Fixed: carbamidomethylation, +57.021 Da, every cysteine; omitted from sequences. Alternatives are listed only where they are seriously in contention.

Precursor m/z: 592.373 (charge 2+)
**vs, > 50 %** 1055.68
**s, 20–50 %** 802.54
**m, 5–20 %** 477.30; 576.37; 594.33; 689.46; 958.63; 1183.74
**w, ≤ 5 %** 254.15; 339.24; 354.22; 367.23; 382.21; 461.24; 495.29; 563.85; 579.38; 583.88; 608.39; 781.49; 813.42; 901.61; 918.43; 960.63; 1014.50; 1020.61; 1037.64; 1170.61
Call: GAPGVIIVTTKK (confidence 0.99)
Molecular formula: C54H98N14O15
Monoisotopic mass: 1182.7336 Da
Share of listed intensity explained: 86%
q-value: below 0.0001
Taxon: Flavobacterium johnsoniae
Neutral mass: 1182.731 Da
Order not fixed by the main ion series: G1-A2, T9-K11
Peak identities: 477.30 (y4), 576.37 (y5), 689.46 (y6), 802.54 (y7), 901.61 (y8), 958.63 (y9), 1055.68 (y10), 382.21 (b5), 495.29 (b6), 1037.64 (b11), 1020.61 (b11-17), 354.22 (a5), 1183.74 (precursor), 254.15 (PGV internal), 367.23 (PGVI internal)

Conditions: In terms of species, the sample is from Flavobacterium johnsoniae. The proteins underwent trypsin digestion. These spectra were measured on timsTOF Pro.